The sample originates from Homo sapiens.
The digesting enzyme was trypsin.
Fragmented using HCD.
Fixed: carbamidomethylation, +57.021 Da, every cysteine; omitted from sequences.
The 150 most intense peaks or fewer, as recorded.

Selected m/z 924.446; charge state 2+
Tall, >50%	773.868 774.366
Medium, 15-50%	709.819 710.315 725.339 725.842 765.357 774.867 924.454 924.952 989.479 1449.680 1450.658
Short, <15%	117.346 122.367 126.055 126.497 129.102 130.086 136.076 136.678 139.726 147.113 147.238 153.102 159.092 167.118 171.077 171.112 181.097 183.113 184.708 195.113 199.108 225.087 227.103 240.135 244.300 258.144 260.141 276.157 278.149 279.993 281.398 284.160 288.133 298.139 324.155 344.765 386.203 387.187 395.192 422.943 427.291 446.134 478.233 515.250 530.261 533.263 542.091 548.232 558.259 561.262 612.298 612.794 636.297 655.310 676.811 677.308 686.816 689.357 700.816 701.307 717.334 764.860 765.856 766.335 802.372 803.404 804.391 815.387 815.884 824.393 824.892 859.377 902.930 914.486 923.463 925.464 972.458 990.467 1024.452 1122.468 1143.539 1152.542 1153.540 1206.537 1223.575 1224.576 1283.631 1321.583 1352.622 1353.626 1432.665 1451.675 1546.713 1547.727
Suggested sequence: ISTPPEAYWNREQEK (confident)
Modified residues: none | Elemental formula: C82H122N22O27 | Protein's organism: Homo sapiens
Identified fragments:
m/z 129.102: y_1-H2O+
m/z 130.086: y_1-NH3+
m/z 136.076: Imm-Y
m/z 147.113: y_1+
m/z 159.092: Imm-W
m/z 167.118: internal PP-CO
m/z 171.112: internal TP-CO
m/z 181.097: internal TP-H2O
m/z 183.113: b_2-H2O+
m/z 195.113: internal PP
m/z 199.108: internal TP
m/z 227.103: internal PE
m/z 258.144: y_2-H2O+
m/z 276.157: y_2+
m/z 284.160: b_3-H2O+
m/z 298.139: internal PEA
m/z 324.155: internal PPE
m/z 386.203: y_3-H2O+
m/z 387.187: y_3-NH3+
m/z 395.192: internal PPEA
m/z 515.250: y_4-H2O+
m/z 533.263: y_4+
m/z 558.259: internal PPEAY
m/z 612.298: y_9++
m/z 676.811: y_10++
m/z 677.308: y_10++ isotope
m/z 689.357: y_5+
m/z 725.339: y_11++
m/z 725.842: y_11++ isotope
m/z 764.860: y_12-H2O++
m/z 765.357: y_12-NH3++
m/z 765.856: y_12-NH3++ isotope
m/z 773.868: y_12++
m/z 774.366: y_12++ isotope
m/z 774.867: y_12++ 2nd isotope
m/z 803.404: y_6+
m/z 815.387: y_13-H2O++
m/z 815.884: y_13-H2O++ isotope
m/z 824.393: y_13++
m/z 824.892: y_13++ isotope
m/z 924.454: p++
m/z 924.952: p++ isotope
m/z 972.458: y_7-NH3+
m/z 989.479: y_7+
m/z 1152.542: y_8+
m/z 1153.540: y_8+ isotope
m/z 1206.537: y_9-NH3+
m/z 1223.575: y_9+
m/z 1224.576: y_9+ isotope
m/z 1352.622: y_10+
m/z 1353.626: y_10+ isotope
m/z 1432.665: y_11-NH3+
m/z 1449.680: y_11+
m/z 1546.713: y_12+
m/z 1547.727: y_12+ isotope